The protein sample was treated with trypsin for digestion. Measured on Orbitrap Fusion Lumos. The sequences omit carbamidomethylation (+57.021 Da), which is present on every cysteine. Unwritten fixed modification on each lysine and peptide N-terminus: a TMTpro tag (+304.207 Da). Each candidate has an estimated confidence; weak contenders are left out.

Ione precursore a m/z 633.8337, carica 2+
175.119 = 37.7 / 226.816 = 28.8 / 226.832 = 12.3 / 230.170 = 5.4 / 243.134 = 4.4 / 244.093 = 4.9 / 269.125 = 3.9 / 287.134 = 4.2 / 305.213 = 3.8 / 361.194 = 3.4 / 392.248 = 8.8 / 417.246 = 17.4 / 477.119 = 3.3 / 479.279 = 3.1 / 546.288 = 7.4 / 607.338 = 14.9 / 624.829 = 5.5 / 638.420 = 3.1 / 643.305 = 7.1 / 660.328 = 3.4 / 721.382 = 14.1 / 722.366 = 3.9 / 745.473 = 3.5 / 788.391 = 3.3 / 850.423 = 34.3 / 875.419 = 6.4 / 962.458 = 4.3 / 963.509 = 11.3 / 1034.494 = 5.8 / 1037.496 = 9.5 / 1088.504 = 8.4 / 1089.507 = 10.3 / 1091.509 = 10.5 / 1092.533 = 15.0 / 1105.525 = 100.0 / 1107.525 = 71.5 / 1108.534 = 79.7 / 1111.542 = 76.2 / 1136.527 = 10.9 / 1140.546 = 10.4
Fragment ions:
| m/z | ion |
|---|---|
| 175.119 | y1 |
| 850.423 | b5 |
| 417.246 | y3 |
| 607.338 | b3 |
| 721.382 | b4 |
| 963.509 | b6 |
| 392.248 | b1 |
| 546.288 | y4 |
| 643.305 | y5-17 |
| 875.419 | y7 |
| 624.829 | p-18^2+ |
| 287.134 | y2-17 |
| 305.213 | intact tag |
| 660.328 | y5 |
| 788.391 | y6 |
| 479.279 | b2 |
Potential peptides:
1) SSQNEIER (confident, 99%)
Modifications: only the fixed ones
Chemical formula: C45[13C]7H88N14[15N]2O20
Precursor mass error: -0.6 ppm
Share of listed intensity explained: 27%
Bond coverage: 7 of 7
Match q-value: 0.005
Protein match: Homoserine kinase (thrB, Q6MLG6)
Residues: 12-19
Termini: one end was not made by the enzyme